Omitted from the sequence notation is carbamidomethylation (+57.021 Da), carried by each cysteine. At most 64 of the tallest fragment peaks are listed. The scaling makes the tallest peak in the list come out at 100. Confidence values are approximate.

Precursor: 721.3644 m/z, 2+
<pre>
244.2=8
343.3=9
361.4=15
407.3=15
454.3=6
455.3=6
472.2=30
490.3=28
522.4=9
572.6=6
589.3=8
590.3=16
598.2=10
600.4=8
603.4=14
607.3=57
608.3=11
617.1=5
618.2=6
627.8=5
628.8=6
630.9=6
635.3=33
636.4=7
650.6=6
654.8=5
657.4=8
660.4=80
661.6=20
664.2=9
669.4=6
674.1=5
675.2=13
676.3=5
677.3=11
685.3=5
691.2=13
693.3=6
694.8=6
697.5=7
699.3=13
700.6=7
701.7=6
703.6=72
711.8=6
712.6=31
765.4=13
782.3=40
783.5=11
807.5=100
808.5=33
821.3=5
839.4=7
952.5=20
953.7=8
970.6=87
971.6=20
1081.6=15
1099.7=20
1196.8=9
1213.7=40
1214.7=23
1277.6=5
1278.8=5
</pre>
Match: DINEYFGLETLK, 99%
Modifications: none | Theoretical neutral mass: 1440.7137 Da | Intensity explained: 68% | Cleavages seen: 9 of 11
What each peak is:
b3+ or y3-H2O+ 343.3
y3+ 361.4
b4-H2O+ 454.3
b4-NH3+ 455.3
b4+ 472.2
y4+ 490.3
y5+ 603.4
y10++ or a5+ 607.3
b5-NH3+ 618.2
b5+ 635.3
b5+ isotope 636.4
y6+ 660.4
y11++ 664.2
precursor-H2O++ 712.6
b6-NH3+ 765.4
b6+ 782.3
b6+ isotope 783.5
y7+ 807.5
y7+ isotope 808.5
b7-H2O+ 821.3
b7+ 839.4
b8+ 952.5
y8+ 970.6
y8+ isotope 971.6
b9+ or y9-H2O+ 1081.6
y9+ 1099.7
y10+ 1213.7
y10+ isotope 1214.7
b11-H2O+ 1277.6

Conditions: The sample: organism: uncultivated soil bacteria; material: soil (bacterial protein); setting: grassland soil, untreated control area, 5-10 cm depth. The proteins had been digested by trypsin. The data come from LTQ Orbitrap. The fragment scans are low resolution (about ±0.5 m/z).